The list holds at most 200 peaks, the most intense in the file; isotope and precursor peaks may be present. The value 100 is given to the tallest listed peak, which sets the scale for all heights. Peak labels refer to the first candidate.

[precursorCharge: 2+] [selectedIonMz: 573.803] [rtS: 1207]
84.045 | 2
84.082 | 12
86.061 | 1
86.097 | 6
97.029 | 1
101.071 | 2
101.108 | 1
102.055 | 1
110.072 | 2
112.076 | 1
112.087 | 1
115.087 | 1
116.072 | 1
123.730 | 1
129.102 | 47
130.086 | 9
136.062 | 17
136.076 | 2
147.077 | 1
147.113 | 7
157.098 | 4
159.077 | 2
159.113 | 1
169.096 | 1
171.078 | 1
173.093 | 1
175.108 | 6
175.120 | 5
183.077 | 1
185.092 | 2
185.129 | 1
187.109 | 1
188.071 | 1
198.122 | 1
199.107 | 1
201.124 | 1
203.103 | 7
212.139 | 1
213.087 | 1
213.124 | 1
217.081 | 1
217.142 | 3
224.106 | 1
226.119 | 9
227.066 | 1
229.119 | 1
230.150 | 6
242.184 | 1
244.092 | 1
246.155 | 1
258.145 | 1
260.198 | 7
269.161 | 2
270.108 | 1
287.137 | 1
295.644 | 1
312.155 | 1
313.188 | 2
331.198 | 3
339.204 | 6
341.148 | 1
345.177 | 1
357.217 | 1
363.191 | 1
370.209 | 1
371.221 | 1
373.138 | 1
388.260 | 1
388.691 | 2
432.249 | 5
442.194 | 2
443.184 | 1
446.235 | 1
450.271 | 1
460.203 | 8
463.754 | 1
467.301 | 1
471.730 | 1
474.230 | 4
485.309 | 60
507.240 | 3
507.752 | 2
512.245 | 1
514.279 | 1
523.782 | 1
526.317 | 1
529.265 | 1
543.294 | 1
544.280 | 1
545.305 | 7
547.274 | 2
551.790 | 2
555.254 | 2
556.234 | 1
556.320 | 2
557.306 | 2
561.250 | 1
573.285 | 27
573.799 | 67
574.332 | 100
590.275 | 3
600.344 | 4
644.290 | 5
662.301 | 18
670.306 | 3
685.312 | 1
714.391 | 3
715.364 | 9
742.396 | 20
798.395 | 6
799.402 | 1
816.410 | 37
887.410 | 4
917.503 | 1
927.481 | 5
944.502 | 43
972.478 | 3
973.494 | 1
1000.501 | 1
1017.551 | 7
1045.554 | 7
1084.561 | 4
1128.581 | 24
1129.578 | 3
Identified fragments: 147.113 is y1; 260.198 is y2; 388.260 is y3; 485.309 is y4; 600.344 is y5; 715.364 is y6; 816.410 is y7; 944.502 is y8; 1045.554 is y9; 203.103 is b2; 331.198 is b3; 432.249 is b4; 547.274 is b5; 662.301 is b6; 887.410 is b8; 1000.501 is b9; 129.102 is y1-H2O; 130.086 is y1-NH3; 467.301 is y4-H2O; 798.395 is y7-H2O; 927.481 is y8-NH3; 463.754 is y8-H2O(2+); 514.279 is y9-H2O(2+); 185.092 is b2-H2O; 313.188 is b3-H2O; 529.265 is b5-H2O; 644.290 is b6-H2O; 175.108 is a2; 212.139 is internal TK-H2O; 213.087 is internal DP; 217.081 is internal TD; 226.119 is internal PQ; 230.150 is internal TK; 339.204 is internal PQL; 341.148 is internal DPQ; 345.177 is internal KTD; 460.203 is internal KTDD; 84.045 is imm Q-NH3; 84.082 is imm K-NH3; 86.097 is imm L/I; 101.071 is imm Q; 101.108 is imm K; 799.402 is y7-H2O M+1
Best hit: TTKTDDPQLK
Assignment confidence: 99%
Mods: none
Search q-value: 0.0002
Source protein: Cyclic AMP-dependent transcription factor ATF-1 (ATF1, P18846)
Precursor neutral mass: 1145.591 Da
Order not fixed by the main ion series: none

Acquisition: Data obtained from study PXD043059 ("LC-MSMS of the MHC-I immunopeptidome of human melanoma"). Sample species: Homo sapiens. Sample conditions: extract: MHC class I immunoprecipitated peptides. No enzymatic digestion preceded the measurement of these peptides. Instrument | orbitrap.